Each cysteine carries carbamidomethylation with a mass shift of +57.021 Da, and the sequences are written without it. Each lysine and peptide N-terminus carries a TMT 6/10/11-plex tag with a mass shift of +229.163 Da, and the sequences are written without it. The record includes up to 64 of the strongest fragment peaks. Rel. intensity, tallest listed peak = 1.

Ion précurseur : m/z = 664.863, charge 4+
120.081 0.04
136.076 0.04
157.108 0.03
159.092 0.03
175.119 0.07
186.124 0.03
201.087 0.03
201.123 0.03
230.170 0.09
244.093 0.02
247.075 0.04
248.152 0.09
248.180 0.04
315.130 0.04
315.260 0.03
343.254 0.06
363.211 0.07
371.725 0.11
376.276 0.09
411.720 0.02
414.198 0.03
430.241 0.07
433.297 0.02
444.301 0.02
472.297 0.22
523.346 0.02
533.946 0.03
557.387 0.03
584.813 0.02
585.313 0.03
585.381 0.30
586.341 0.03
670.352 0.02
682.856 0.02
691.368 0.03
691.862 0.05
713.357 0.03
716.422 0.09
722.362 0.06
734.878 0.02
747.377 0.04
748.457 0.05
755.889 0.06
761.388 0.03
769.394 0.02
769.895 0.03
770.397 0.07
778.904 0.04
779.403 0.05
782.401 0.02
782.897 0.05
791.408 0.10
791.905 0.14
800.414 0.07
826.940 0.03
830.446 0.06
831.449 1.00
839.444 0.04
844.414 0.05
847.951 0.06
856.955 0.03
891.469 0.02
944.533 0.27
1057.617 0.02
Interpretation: LELMDIIAENVLSEDRRGPTR 99%
Bond coverage: 11 of 20; Measured neutral mass: 2655.423 Da
Fragment assignments:
m/z 831.449: b5
m/z 585.381: b3
m/z 944.533: b6
m/z 472.297: b2
m/z 791.905: y14-NH3(2+)
m/z 371.725: y6(2+)
m/z 791.408: y14-H2O(2+)
m/z 230.170: intact tag
m/z 716.422: b4
m/z 248.152: y6(3+)
m/z 800.414: y14(2+)
m/z 175.119: y1
m/z 363.211: y6-NH3(2+)
m/z 430.241: y4
m/z 847.951: y15-H2O(2+)
m/z 343.254: b1
m/z 755.889: y13-H2O(2+)
m/z 691.862: y12-NH3(2+)
m/z 247.075: int MD
m/z 315.130: int AEN
m/z 315.260: a1
m/z 201.087: int AE
m/z 201.123: int LS
m/z 533.946: y14(3+)
m/z 557.387: a3
m/z 157.108: y1-H2O
m/z 856.955: y15(2+)
m/z 585.313: y10-H2O(2+) 13C
m/z 414.198: int AENV
m/z 586.341: y5
m/z 444.301: a2
m/z 1057.617: b7
m/z 584.813: y10-H2O(2+)
m/z 244.093: int EN

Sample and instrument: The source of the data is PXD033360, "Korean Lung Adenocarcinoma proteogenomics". Taxonomy: Homo sapiens. Conditions of this sample: material: lung tissue; clinical group: never-smoker lung adenocarcinoma without EGFR or ALK alteration; extract: tryptic peptides, high-pH reversed-phase fraction, global proteome; fraction: 12. Protease for the digest: trypsin. Mass spectrometer Q Exactive, fragmentation HCD.